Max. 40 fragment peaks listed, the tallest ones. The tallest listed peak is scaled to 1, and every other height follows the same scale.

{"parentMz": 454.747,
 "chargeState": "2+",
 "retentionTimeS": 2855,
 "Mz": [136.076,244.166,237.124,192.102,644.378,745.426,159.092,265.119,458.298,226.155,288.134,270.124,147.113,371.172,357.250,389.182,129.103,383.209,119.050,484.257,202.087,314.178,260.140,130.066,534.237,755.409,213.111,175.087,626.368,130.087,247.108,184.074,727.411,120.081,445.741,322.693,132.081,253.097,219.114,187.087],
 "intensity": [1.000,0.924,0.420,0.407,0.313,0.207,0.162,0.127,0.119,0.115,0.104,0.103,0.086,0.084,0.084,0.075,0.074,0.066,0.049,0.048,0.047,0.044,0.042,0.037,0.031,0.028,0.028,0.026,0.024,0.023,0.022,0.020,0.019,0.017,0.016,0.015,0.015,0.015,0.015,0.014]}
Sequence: YTWTIPK [99%]
Modified residues: none
Molecular formula: C45H65N9O11
Theoretical neutral mass: 907.4804 Da
Bond coverage: 6 of 6
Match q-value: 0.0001
Source protein: ferroxidase (hephl1a, X1WD76)
Organism: Danio rerio
Order not fixed by the main ion series: none
Peak identities: 136.076 = imm(Y), 244.166 = y2, 237.124 = a2, 644.378 = y5, 745.426 = y6, 159.092 = imm(W), 265.119 = b2, 458.298 = y4, 226.155 = y2-H2O, 288.134 = internal TW, 270.124 = internal TW-H2O, 147.113 = y1, 371.172 = internal TWT-H2O, 357.250 = y3, 389.182 = internal TWT, 129.103 = y1-H2O, 314.178 = y5-NH3 2+, 260.140 = internal TW-CO, 534.237 = b4-H2O, 626.368 = y5-H2O, 130.087 = y1-NH3, 247.108 = b2-H2O, 727.411 = y6-H2O, 445.741 = prec-H2O 2+, 322.693 = y5 2+

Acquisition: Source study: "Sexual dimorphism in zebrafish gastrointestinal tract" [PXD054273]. Species sampled: Danio rerio. GI tract homogenized in 1% SDS with sonication; proteins run ~2 cm into 12% SDS-PAGE, in-gel reduction, alkylation and trypsin digestion; peptides extracted with formic acid/acetonitrile; label-free LC-MS/MS on Q Exactive HF. Experimental condition: material: gastrointestinal tract. The proteins were cleaved with trypsin. Peptides were fragmented with HCD and the spectra were recorded on Q Exactive HF.